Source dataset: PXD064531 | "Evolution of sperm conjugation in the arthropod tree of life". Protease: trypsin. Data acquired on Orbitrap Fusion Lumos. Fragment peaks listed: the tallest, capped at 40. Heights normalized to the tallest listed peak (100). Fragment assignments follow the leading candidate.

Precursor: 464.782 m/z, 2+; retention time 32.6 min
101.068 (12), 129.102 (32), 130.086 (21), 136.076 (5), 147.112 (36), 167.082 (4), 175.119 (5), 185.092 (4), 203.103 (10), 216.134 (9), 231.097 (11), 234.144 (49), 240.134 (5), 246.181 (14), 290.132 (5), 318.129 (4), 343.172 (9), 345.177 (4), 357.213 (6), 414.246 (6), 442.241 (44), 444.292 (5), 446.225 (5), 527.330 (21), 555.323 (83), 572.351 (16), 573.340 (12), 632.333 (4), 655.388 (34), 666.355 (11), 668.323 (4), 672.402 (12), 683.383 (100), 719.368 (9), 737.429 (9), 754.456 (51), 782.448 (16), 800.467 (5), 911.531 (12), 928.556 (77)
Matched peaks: 147.112 is y1; 246.181 is y2; 343.172 is b3; 442.241 is b4; 555.323 is b5; 683.383 is b6; 782.448 is b7; 129.102 is y1-H2O; 130.086 is y1-NH3; 357.213 is y3-NH3; 666.355 is b6-NH3; 414.246 is a4; 527.330 is a5; 655.388 is a6; 754.456 is a7; 928.556 is parent
Best hit: RGEVLQVK, 99%
Modifications: none | Molecular formula: C40H73N13O12 | Calculated mass: 927.5502 Da | Cleavages seen: 5 of 7 | Observed mass: 927.549 Da | Order taken from the database: R1-E3